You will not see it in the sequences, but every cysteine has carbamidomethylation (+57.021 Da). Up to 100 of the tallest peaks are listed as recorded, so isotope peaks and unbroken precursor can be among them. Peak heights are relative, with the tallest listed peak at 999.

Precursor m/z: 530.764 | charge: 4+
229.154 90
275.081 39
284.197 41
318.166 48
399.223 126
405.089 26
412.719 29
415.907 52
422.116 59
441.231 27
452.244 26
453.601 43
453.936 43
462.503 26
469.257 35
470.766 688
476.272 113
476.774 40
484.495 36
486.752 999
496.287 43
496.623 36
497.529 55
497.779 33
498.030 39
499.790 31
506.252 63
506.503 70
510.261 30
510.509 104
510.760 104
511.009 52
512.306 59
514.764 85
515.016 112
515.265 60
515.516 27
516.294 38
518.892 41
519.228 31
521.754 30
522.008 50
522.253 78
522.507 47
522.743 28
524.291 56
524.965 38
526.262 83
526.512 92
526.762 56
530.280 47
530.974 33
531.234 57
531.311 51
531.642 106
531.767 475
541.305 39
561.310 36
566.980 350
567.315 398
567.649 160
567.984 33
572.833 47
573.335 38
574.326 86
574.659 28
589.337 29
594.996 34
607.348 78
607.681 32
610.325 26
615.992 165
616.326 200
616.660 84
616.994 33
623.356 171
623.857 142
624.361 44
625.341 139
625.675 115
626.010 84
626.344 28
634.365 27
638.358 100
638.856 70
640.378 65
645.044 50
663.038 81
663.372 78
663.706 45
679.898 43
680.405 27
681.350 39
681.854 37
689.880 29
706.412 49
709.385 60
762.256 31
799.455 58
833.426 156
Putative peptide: CNM(ox)PDGAITIKTGERVRW [90%]
Modifications: oxidation on M3
Chemical formula: C89H146N28O28S2
Theoretical neutral mass: 2119.0303 Da
Explained intensity: 34%
Bond coverage: 8 of 17
Source protein: Ferroxidase-like protein (FOX1, Q8LL91)
Neutral mass: 2119.027 Da
Order not fixed by the main ion series: C1-N2, P4-D5, G6-A7, T12-W18
Fragment annotation:
b2+: 275.081
b3-NH3+: 405.089
y10+++: 415.907
b3+: 422.116
y7++: 452.244
y11+++: 453.601
y11+++ iso1: 453.936
y13+++: 496.287
y13+++ iso1: 496.623
precursor-CH4SO++++: 514.764
precursor-CH4SO++++ iso1: 515.016
precursor-CH4SO++++ iso2: 515.265
precursor-CH4SO++++ iso3: 515.516
y8++: 516.294
precursor-H2O++++: 526.262
precursor-NH3++++: 526.512
precursor-NH3++++ iso1: 526.762
y15+++: 566.980
y15+++ iso1: 567.315
y15+++ iso2: 567.649
y15+++ iso3: 567.984
y9++: 572.833
y9++ iso1: 573.335
y16+++: 615.992
y16+++ iso1: 616.326
y16+++ iso2: 616.660
y16+++ iso3: 616.994
y10++: 623.356
y10++ iso1: 623.857
y10++ iso2: 624.361
y11++: 679.898
y11++ iso1: 680.405
y12-H2O++: 706.412
b7+: 762.256

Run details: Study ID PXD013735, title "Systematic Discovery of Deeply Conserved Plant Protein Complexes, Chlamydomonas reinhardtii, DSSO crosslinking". Sample: Chlamydomonas reinhardtii. Native lysate fractionated on BioSep SEC-s-4000; fractions crosslinked with 0.5 mM DSSO for 1 h, ultrafiltered, reduced/alkylated, digested with trypsin or chymotrypsin, C18 desalted; Orbitrap Fusion Lumos, 135 min data-dependent MS2 (CID) and MS3 (HCD) crosslink method. Conditions of this sample: run type: fraction series; strain: UTEX 90; material: whole-cell native extract; treatment: DSSO crosslinking (0.5 mM, 1 hour); extract: size exclusion chromatography fraction of native extract; fraction: SEC fraction 6. enzyme=chymotrypsin. Acquisition: CID on Orbitrap Fusion Lumos.